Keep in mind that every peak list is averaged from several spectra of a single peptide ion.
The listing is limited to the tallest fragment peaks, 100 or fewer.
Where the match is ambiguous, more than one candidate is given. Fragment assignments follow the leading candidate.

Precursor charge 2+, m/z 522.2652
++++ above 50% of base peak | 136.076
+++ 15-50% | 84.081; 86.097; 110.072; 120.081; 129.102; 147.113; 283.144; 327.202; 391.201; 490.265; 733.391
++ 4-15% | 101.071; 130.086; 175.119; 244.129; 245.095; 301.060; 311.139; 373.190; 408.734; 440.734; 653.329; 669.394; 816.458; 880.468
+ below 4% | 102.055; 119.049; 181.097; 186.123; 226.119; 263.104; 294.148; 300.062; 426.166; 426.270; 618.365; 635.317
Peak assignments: 147.113 y1+, 294.148 y2+, 391.201 y3+, 490.265 y4+, 618.365 y5+, 733.391 y6+, 440.734 y7++, 311.139 b2+, 426.166 b3+, 653.329 b5+, 129.102 y1-H2O+, 130.086 y1-NH3+, 327.202 y3-CH4SO+, 373.190 y3-H2O+, 426.270 y4-CH4SO+, 669.394 y6-CH4SO+, 816.458 y7-CH4SO+, 408.734 y7-CH4SO++, 635.317 b5-H2O+, 283.144 a2+, 244.129 internal DK, 245.095 internal PM(ox), 263.104 internal FD, 84.081 imm K-NH3, 120.081 imm F, 136.076 imm Y
Possible sequences:
  YFDKVPM(ox)K 99%
PTMs: oxidation on M7
Intensity explained: 82%
Cleavages seen: 7 of 7
Protein: 2,3,4,5-tetrahydropyridine-2,6-dicarboxylate N-succinyltransferase (dapD, P0A9D8)
Location: 82-89

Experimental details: Material from Escherichia coli was analysed. Method used for fragmentation: HCD.